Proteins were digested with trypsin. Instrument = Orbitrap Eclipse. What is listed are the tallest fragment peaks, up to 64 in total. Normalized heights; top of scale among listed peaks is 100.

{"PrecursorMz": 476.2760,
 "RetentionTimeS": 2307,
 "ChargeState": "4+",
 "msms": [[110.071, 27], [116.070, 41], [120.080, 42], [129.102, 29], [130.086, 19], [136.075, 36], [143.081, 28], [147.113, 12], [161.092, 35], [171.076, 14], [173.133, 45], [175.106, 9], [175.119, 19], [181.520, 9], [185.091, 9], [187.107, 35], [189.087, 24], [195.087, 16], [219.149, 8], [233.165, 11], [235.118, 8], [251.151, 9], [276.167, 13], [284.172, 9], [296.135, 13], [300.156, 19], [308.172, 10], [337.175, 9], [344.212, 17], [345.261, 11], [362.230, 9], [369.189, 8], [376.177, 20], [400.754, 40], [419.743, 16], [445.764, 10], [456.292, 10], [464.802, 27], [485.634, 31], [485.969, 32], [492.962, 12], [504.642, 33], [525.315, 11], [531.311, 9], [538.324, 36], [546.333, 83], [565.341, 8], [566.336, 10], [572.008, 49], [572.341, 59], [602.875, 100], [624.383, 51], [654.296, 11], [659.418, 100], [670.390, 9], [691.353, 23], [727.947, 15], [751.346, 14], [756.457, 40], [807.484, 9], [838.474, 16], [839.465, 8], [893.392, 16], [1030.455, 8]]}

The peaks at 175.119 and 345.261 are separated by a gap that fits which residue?
Gap of 170.142 observed, consistent with residue mass 170.142 for lysine (K) with trimethylation.

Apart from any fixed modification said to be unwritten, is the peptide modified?
Yes, the peptide carries trimethylation on K16.

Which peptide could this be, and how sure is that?
1. STTTGHLIYKLGGIDK(me3)R - very likely, 90%

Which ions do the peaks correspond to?
y_11^2 = 659.418 | y_10^2 = 602.875 | y_9^2 = 546.333 | y_15^3 iso1 = 572.341 | y_15^3 = 572.008 | y_2^2 = 173.133 | y_13^2 = 756.457 | y_7^2 = 400.754 | y_14^3 = 538.324 | imm Y = 136.075 | a_2 = 161.092 | y_13^3 = 504.642 | y_12^3 iso1 = 485.969 | y_12^3 = 485.634 | imm H = 110.071 | y_8^2 = 464.802 | b_2 = 189.087 | y_1 = 175.119 | y_6^2 = 344.212 | int. GH = 195.087 | y_12^2 = 727.947 | b_2-18 = 171.076 | int. TGH = 296.135 | y_2 = 345.261 | int. GHL = 308.172 | y_8-17^2 = 456.292 | int. HL = 251.151 | y_6-17 = 670.390

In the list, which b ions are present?
b2.

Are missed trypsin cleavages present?
The enzyme failed to cut after K10, giving a count of 1.

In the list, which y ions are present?
y1, y2, y6, y7, y8, y9, y10, y11, y12, y13, y14 and y15.